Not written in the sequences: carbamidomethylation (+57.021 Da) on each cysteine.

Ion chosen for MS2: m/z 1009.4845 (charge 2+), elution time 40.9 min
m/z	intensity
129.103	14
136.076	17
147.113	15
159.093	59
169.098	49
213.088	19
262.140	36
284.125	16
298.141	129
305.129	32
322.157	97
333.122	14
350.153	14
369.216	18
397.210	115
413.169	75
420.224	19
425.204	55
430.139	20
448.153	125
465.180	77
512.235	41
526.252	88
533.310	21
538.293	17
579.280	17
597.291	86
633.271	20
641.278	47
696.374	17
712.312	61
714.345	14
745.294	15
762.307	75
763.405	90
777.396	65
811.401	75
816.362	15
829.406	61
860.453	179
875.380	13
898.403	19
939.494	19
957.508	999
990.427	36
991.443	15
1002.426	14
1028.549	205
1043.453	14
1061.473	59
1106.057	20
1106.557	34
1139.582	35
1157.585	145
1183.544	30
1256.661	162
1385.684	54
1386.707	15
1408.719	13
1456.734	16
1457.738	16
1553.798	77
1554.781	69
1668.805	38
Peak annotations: 129.10: y1-H2O+; 136.08: Imm-Y; 147.11: y1+; 159.09: Imm-W; 169.10: internal PA; 213.09: internal DP; 262.14: y2+; 284.13: internal DPA; 298.14: internal PAE; 322.16: a2+; 350.15: b2+; 397.21: internal PAEV; 413.17: internal DPAE; 420.22: internal PPPQ; 425.20: y3+; 465.18: b3+; 526.25: internal PAEVE; 533.31: internal PPPQI; 538.29: y4+; 597.29: internal PAEVEA; 633.27: b5+; 696.37: internal PPPQIY; 714.35: internal PPQIYD; 762.31: b6+; 763.41: y6+; 777.40: y14++; 860.45: y7+; 939.49: y8-H2O+; 957.51: y8+; 990.43: b8+; 1028.55: y9+; 1043.45: b9-H2O+; 1061.47: b9+; 1139.58: y10-H2O+; 1157.59: y10+; 1256.66: y11+; 1385.68: y12+; 1456.73: y13+; 1457.74: y13+ isotope; 1553.80: y14+; 1668.81: y15+
Leading candidate: WYDPAEVEAPPPQIYDK (confidence 0.99)
Explained intensity: 81% | From protein: Mitogen-activated protein kinase 10 (MAPK10, P53779) | Observed mass: 2016.954 Da | Order not fixed by the main ion series: W1-Y2, P12-Q13

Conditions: The biological source of the sample is Homo sapiens. Peptides were fragmented with HCD.